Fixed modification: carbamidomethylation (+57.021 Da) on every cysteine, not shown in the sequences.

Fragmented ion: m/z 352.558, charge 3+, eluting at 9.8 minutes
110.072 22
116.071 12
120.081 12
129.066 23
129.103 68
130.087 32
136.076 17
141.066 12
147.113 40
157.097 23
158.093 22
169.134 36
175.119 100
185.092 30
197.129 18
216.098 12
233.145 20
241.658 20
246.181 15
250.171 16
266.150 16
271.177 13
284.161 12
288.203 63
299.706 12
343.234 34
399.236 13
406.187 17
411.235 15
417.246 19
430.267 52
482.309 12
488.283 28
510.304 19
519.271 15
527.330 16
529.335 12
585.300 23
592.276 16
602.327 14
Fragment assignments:
y(1) 147.11
y(2) 246.18
y(3) 343.23
y(4) 430.27
y(5) 529.34
b(2)++ 129.10
b(5) 527.33
y(1)-NH3 130.09
b(4)-NH3 411.24
b(5)-NH3 510.30
internal-VSP-H2O 266.15
internal-VSP 284.16
internal-KGNV 399.24
Top hit: KKGNVVSPVK (near certain, 99%)
Chemical formula: C47H86N14O13
Explained intensity: 35%
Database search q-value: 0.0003
Source protein: Pro-cathepsin H (Ctsh, P49935)
Protein's organism: Mus musculus
Neutral mass: 1054.652 Da
Order not fixed by the main ion series: G3-V5

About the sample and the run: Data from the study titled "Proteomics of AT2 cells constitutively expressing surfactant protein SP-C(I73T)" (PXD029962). The material is from Mus musculus. Sample details: strain: C57BL/6J; material: isolated lung alveolar type 2 cells; genotype: Sftpc I73T knock-in with Emc3 deletion in AT2 cells (I73T/CreERT;Emc3 flox/flox). Proteolysis: trypsin. Mass spectrometer Q Exactive HF, fragmentation HCD.